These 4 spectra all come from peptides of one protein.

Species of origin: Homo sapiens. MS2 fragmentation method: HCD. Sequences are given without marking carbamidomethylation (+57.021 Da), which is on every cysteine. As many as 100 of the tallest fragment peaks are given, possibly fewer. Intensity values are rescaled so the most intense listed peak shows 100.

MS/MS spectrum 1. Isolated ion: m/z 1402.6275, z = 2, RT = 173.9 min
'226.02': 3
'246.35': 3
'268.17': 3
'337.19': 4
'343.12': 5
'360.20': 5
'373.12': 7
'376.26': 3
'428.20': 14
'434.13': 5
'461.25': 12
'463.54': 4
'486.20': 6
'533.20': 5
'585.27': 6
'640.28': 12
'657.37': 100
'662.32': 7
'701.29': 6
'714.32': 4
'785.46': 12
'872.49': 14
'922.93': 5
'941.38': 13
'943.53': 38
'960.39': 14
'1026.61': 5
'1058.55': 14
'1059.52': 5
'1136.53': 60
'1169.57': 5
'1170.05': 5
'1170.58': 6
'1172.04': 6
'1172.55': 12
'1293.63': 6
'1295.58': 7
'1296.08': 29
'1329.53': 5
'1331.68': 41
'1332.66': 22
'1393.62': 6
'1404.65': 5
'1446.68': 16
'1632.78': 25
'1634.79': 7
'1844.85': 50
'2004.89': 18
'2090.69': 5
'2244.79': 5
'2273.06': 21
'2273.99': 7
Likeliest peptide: VDSCAPGLCPDWDSWDASKPVTNAR (0.99)
What each peak is: 360.20: y3; 461.25: y4; 657.37: y6; 785.46: y7; 872.49: y8; 943.53: y9; 1058.55: y10; 1331.68: y12; 1446.68: y13; 1632.78: y14; 1844.85: y16; 922.93: y16++; 2004.89: y17; 1136.53: y20++; 1172.04: y21++; 1295.58: y23++; 533.20: b5; 960.39: b9; 1393.62: parent-H2O++; 268.17: internal PGL; 373.12: internal CPD; 428.20: internal PGLC; 434.13: internal DSCA; 486.20: internal LCPD; 640.28: internal PGLCPD; 1172.55: y21++ 13C

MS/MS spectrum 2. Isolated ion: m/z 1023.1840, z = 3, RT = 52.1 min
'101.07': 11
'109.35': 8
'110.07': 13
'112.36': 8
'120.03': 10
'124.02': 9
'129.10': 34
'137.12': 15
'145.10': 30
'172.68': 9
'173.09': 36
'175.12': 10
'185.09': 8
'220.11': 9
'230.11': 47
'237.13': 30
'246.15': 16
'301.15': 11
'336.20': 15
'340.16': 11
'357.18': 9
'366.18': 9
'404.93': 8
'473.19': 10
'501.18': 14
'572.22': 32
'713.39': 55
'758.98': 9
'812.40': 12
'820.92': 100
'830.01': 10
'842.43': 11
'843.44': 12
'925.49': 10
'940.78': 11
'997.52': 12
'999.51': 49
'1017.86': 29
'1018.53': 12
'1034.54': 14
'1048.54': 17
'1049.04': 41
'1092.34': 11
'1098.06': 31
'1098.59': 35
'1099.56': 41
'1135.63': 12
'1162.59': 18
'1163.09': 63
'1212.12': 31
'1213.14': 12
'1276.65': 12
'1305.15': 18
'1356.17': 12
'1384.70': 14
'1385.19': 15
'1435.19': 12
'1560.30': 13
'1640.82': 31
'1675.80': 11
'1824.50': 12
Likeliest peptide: TAGAGTGEVEVVIQDPMGQKGTVEPQLEAR (0.99)
What each peak is: 175.12: y1; 246.15: y2; 713.39: y6; 842.43: y7; 1099.56: y10; 1640.82: y15; 820.92: y15++; 1048.54: y19++; 1098.06: y20++; 1162.59: y21++; 1212.12: y22++; 1276.65: y23++; 1305.15: y24++; 173.09: b2; 230.11: b3; 301.15: b4; 357.18: y3-H2O; 812.40: y15-NH3++; 340.16: b5-H2O; 145.10: a2; 101.07: immonium Q; 1049.04: y19++ 13C

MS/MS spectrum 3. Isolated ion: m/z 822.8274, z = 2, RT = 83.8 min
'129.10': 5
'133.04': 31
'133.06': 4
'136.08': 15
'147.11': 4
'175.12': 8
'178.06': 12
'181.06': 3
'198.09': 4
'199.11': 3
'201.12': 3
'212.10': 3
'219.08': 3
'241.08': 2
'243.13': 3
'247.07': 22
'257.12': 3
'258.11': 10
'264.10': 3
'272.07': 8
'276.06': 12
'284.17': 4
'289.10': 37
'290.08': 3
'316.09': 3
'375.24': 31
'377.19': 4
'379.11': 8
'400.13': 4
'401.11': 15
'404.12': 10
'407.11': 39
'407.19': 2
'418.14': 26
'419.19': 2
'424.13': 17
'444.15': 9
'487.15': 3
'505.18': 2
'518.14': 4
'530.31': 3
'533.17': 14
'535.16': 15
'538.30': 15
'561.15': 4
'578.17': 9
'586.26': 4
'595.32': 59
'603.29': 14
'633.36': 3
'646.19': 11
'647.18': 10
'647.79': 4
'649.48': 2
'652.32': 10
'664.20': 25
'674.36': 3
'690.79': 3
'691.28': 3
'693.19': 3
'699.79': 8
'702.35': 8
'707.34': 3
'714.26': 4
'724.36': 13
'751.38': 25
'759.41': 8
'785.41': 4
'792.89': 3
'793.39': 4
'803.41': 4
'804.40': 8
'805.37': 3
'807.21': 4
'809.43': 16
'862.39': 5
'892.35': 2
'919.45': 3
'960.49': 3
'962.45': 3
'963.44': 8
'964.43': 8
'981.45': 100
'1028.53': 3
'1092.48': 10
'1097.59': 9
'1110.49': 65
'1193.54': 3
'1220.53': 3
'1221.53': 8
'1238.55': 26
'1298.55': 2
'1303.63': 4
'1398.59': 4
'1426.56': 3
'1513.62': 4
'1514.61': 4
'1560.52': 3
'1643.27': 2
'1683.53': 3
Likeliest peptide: MDCQECPEGYRVT (0.99)
What each peak is: 375.24: y3; 538.30: y4; 595.32: y5; 724.36: y6; 981.45: y8; 1110.49: y9; 1238.55: y10; 1398.59: y11; 699.79: y11++; 247.07: b2; 407.11: b3; 535.16: b4; 664.20: b5; 201.12: y2-H2O; 707.34: y6-NH3; 803.41: y7-H2O; 963.44: y8-H2O; 1092.48: y9-H2O; 1220.53: y10-H2O; 1221.53: y10-NH3; 690.79: y11-H2O++; 691.28: y11-NH3++; 518.14: b4-NH3; 646.19: b5-H2O; 647.18: b5-NH3; 807.21: b6-NH3; 219.08: a2; 379.11: a3; 258.11: internal QE; 276.06: internal DC; 289.10: internal CQ; 377.19: internal GYR; 400.13: internal CQE-H2O; 404.12: internal DCQ; 418.14: internal CQE; 444.15: internal CPEG; 578.17: internal CQEC; 603.29: internal PEGYR; 133.04: immonium C(cam); 136.08: immonium Y

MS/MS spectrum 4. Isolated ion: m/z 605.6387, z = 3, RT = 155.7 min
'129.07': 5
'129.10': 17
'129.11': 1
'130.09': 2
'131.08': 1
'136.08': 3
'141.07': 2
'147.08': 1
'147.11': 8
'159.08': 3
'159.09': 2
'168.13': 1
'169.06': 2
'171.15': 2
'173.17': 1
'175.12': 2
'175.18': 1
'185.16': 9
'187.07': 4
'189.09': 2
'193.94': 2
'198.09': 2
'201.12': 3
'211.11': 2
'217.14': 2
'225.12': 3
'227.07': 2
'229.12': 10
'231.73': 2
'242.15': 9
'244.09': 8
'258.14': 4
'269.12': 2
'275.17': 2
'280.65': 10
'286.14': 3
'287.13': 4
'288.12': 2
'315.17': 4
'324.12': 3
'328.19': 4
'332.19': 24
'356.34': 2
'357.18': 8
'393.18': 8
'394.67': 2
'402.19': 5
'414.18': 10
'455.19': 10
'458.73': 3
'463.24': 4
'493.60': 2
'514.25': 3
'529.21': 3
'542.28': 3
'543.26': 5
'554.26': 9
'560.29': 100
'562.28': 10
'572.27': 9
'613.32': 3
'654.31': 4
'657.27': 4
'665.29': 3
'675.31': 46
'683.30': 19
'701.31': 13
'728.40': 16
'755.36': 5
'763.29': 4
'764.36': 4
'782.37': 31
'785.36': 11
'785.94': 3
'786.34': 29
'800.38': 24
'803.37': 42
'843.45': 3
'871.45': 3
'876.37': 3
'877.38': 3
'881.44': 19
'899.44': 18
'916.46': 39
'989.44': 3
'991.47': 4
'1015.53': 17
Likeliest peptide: GAGTGEVEVVIQDPMGQK (0.99)
What each peak is: 147.11: y1; 275.17: y2; 332.19: y3; 463.24: y4; 560.29: y5; 280.65: y5++; 675.31: y6; 803.37: y7; 402.19: y7++; 916.46: y8; 458.73: y8++; 1015.53: y9; 129.07: b2; 287.13: b4; 572.27: b7; 701.31: b8; 800.38: b9; 899.44: b10; 129.10: y1-H2O; 130.09: y1-NH3; 258.14: y2-NH3; 315.17: y3-NH3; 543.26: y5-NH3; 785.36: y7-H2O; 786.34: y7-NH3; 393.18: y7-H2O++; 613.32: y11-H2O++; 269.12: b4-H2O; 455.19: b6-H2O; 554.26: b7-H2O; 683.30: b8-H2O; 782.37: b9-H2O; 881.44: b10-H2O; 871.45: a10; 131.08: internal GT-CO; 141.07: internal GT-H2O; 159.08: internal GT; 169.06: internal GE-H2O; 187.07: internal GE; 201.12: internal EV-CO; 211.11: internal EV-H2O; 229.12: internal EV; 242.15: internal IQ; 244.09: internal QD; 286.14: internal GEV; 288.12: internal TGE; 328.19: internal VEV; 357.18: internal IQD; 414.18: internal PMGQ

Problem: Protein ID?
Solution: Filamin-A (FLNA, P21333).